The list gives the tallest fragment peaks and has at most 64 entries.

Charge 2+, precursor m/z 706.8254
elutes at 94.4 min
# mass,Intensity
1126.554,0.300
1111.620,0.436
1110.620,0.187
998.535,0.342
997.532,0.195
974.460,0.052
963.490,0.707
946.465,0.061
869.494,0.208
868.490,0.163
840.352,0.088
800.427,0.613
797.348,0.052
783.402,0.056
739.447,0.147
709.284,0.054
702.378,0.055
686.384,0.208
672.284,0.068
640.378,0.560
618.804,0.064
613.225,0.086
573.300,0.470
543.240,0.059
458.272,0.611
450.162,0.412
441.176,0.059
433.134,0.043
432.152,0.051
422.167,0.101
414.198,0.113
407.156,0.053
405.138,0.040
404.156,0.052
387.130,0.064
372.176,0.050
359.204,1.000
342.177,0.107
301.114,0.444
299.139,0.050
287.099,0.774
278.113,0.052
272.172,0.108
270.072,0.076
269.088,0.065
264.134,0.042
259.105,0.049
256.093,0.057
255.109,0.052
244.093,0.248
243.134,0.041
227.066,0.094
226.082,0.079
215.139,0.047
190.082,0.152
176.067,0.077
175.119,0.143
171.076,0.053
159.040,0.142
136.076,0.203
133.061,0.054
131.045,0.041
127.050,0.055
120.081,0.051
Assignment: (carb)-DQYYNIDVPSR
Confidence: 0.85
Molecular formula: C61H89N17O22; Theoretical neutral mass: 1411.6368 Da; Mass error: -0.4 ppm; Intensity explained: 59%; Bond coverage: 9 of 10; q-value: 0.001; Protein: Proteoglycan 4 (PRG4, Q92954); Location: 1373-1383; Protein's organism: Homo sapiens; Precursor neutral mass: 1411.636 Da; Order taken from the database: P9-S10
Fragment ions:
175.119	y1
359.204	y3
458.272	y4
573.300	y5
686.384	y6
800.427	y7
963.490	y8
1126.554	y9
159.040	b1
287.099	b2
450.162	b3
613.225	b4
840.352	b6
342.177	y3-NH3
783.402	y7-NH3
946.465	y8-NH3
618.804	y10-H2O^2
269.088	b2-H2O
270.072	b2-NH3
432.152	b3-H2O
433.134	b3-NH3
131.045	a1
259.105	a2
422.167	a3
278.113	int YN
441.176	int YYN
136.076	imm Y

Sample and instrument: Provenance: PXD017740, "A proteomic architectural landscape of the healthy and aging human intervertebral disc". Species sampled: Homo sapiens. Spatial proteomics of human lumbar intervertebral discs from a young and an aged cadaver, sampling 11 locations (outer and inner annulus fibrosus, nucleus pulposus and transition zone) across three disc levels to build a reference proteome and describe age-related changes. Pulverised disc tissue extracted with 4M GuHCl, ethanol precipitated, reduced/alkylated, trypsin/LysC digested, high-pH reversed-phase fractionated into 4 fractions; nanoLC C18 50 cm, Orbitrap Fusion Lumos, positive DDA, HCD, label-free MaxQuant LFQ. Experimental condition: material: intervertebral disc; extract: 4M guanidine hydrochloride extract, tryptic peptides; fraction: high pH reversed-phase fraction 2. Enzymatic digestion was performed using trypsin. The peptide ions were fragmented by HCD; the mass spectrometer was Orbitrap Fusion Lumos.